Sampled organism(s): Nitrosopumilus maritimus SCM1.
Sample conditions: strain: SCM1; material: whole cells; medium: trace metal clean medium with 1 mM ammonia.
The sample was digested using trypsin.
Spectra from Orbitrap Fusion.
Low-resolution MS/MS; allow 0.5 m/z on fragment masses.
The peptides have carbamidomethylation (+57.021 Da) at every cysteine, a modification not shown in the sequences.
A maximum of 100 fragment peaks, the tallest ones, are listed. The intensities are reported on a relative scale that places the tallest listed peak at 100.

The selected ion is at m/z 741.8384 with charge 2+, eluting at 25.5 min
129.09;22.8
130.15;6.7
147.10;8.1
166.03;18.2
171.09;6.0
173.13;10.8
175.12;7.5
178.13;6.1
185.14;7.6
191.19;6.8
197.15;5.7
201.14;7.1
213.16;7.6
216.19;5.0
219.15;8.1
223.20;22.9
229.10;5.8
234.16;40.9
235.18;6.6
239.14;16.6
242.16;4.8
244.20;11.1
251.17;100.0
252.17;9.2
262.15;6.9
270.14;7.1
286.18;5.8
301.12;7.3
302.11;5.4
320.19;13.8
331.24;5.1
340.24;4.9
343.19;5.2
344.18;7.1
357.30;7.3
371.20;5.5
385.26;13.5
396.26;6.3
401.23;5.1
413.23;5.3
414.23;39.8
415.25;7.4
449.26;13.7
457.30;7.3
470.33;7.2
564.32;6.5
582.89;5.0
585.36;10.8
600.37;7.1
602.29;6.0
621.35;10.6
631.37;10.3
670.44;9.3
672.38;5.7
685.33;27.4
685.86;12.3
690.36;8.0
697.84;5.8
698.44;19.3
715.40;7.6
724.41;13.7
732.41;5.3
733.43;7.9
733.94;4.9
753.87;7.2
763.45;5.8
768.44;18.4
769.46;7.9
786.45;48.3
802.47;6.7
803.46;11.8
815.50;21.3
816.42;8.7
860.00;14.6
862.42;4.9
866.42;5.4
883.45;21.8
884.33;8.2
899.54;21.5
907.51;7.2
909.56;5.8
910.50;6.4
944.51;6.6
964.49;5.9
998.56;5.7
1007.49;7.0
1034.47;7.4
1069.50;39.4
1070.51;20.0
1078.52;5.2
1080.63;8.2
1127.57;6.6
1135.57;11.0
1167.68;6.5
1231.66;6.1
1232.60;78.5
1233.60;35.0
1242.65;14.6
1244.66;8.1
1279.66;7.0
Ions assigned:
147.10 y(1)
234.16 y(2)
449.26 y(4)
564.32 y(5)
621.35 y(6)
768.44 y(7)
883.45 y(8)
1069.50 y(9)
1232.60 y(10)
685.33 y(11)^2
251.17 b(2)
414.23 b(3)
600.37 b(4)
715.40 b(5)
862.42 b(6)
1034.47 b(8)
129.09 y(1)-18
216.19 y(2)-18
344.18 y(3)-18
866.42 y(8)-17
396.26 b(3)-18
223.20 a(2)
415.25 b(3) iso1
769.46 y(7) iso1
884.33 y(8) iso1
1070.51 y(9) iso1
1233.60 y(10) iso1
Rank 1: LHYWDFGDSQSK
P(correct): 99%
Chemical formula: C68H91N17O21; Theoretical neutral mass: 1481.6575 Da; Share of listed intensity explained: 47%; Bond coverage: 10 of 11; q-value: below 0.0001